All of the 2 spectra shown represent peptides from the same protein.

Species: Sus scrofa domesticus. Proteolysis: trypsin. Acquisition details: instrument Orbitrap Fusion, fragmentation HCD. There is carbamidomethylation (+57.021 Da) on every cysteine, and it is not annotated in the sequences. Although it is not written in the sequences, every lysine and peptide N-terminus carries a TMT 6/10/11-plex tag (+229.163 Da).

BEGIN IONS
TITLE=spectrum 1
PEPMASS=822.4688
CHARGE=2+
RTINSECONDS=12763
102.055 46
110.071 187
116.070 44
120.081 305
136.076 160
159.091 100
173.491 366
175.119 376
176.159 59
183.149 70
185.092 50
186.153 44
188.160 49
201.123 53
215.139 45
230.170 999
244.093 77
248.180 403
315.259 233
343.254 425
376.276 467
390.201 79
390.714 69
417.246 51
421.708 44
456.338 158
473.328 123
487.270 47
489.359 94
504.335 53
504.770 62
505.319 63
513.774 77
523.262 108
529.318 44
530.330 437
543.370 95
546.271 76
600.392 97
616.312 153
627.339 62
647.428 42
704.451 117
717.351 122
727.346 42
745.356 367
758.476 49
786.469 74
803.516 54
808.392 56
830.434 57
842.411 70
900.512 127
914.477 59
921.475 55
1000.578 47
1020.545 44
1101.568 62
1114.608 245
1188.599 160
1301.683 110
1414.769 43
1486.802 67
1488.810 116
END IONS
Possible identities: {"LISGWNVDILER": 0.99}
Interpreted peaks: 102.055 E immonium, 159.091 W immonium, 175.119 y1, 230.170 tag ion, 315.259 a1, 343.254 b1, 417.246 y3, 456.338 b2, 513.774 y8-H2O 2+, 530.330 y4, 543.370 b3, 600.392 b4, 627.339 y5-H2O, 758.476 a5, 786.469 b5, 900.512 b6, 1101.568 y9, 1114.608 b8, 1188.599 y10, 1301.683 y11

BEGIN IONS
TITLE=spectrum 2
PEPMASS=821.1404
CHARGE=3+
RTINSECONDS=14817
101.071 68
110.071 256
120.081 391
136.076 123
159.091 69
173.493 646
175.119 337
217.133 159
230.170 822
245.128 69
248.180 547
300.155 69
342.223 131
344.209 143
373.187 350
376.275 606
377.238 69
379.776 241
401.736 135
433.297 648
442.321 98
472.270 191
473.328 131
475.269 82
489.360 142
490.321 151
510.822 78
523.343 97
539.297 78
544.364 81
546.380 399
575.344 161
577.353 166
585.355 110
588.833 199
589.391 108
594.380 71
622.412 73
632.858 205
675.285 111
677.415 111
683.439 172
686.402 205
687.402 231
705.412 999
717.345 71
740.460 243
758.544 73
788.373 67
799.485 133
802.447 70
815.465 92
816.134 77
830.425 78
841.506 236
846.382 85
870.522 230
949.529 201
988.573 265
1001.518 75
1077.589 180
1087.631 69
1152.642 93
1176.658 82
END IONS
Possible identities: {"NQITLALVDDEFDKLLR": 0.99}
Interpreted peaks: 101.071 Q immonium, 120.081 F immonium, 175.119 y1, 230.170 tag ion, 344.209 b1, 379.776 y4 2+, 472.270 b2, 510.822 y6 2+, 575.344 y7 2+, 585.355 b3, 632.858 y8 2+, 686.402 b4, 758.544 y4, 799.485 b5, 815.465 prec-NH3 3+, 870.522 b6
Likely also present: FLSQPFQVAEVFTGHLGK [z=3] - 376.275 y1, 433.297 y2, 490.321 b2, 546.380 y3, 577.353 b3, 683.439 y4, 705.412 b4, 740.460 y5, 841.506 y6, 949.529 b6, 988.573 y7, 1077.589 b7, 1176.658 b8

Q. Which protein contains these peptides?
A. Myomesin-3 (MYOM3, A0A4X1VZ22).